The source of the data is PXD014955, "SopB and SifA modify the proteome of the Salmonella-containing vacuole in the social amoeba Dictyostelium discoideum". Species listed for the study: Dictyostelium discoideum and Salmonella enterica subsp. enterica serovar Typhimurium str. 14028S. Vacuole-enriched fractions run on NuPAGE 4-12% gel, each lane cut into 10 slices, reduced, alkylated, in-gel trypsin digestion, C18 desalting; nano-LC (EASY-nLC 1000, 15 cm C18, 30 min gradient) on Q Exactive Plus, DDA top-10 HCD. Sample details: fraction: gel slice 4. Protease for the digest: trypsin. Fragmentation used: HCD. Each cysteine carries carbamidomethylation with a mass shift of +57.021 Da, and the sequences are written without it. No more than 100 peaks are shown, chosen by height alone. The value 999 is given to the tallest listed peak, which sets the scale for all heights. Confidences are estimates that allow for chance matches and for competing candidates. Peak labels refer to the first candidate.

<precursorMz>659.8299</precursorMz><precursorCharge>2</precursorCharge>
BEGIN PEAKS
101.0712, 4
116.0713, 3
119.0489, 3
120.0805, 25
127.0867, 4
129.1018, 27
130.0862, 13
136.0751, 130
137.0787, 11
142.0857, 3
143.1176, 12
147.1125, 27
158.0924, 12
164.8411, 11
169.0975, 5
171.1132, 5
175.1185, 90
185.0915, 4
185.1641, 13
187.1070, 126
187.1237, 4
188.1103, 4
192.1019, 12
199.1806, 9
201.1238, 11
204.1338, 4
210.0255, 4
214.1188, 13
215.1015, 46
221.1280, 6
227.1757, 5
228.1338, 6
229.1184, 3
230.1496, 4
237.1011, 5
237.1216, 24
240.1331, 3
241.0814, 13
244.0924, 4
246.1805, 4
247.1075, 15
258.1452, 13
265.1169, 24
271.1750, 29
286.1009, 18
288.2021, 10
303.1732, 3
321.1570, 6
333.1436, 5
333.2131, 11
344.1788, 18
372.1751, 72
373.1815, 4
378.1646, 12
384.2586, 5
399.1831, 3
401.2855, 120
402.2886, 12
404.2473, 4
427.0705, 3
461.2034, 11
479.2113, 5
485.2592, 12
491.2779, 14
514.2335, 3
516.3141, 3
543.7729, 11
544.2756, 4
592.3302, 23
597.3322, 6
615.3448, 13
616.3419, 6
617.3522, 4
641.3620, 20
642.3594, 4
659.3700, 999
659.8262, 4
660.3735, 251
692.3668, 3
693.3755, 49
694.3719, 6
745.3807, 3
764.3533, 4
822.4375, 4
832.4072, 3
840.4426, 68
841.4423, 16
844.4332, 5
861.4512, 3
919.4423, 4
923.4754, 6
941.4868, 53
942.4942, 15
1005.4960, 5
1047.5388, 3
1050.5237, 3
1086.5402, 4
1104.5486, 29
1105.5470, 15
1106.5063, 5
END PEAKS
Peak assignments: 120.0805 is F immonium; 129.1018 is y1-H2O; 130.0862 is y1-NH3; 136.0751 is Y immonium; 137.0787 is Y immonium M+1; 147.1125 is y1; 187.1070 is a2; 188.1103 is a2 M+1; 215.1015 is b2; 237.1216 is int(YT-CO); 240.1331 is int(ASV-H2O); 246.1805 is y2; 247.1075 is int(YT-H2O); 258.1452 is int(ASV); 265.1169 is int(YT); 333.2131 is y3; 378.1646 is b3; 404.2473 is y4; 461.2034 is b4-H2O; 479.2113 is b4; 491.2779 is y5; 543.7729 is y10-H2O++; 544.2756 is y10-H2O++ M+1; 592.3302 is y6; 659.8262 is prec++; 693.3755 is y7; 822.4375 is y8-H2O; 840.4426 is y8; 841.4423 is y8 M+1; 923.4754 is y9-H2O; 941.4868 is y9; 942.4942 is y9 M+1; 1086.5402 is y10-H2O; 1104.5486 is y10; 1105.5470 is y10 M+1
Interpretation: DVYTFTTSASVK, secure
Modified residues: none | Monoisotopic mass: 1317.6452 Da | Protein match: Uncharacterized protein (DDB_G0267570, Q55GP7) | Residues: 78-89 | Measured neutral mass: 1317.645 Da | Residues the ladder does not order: D1-V2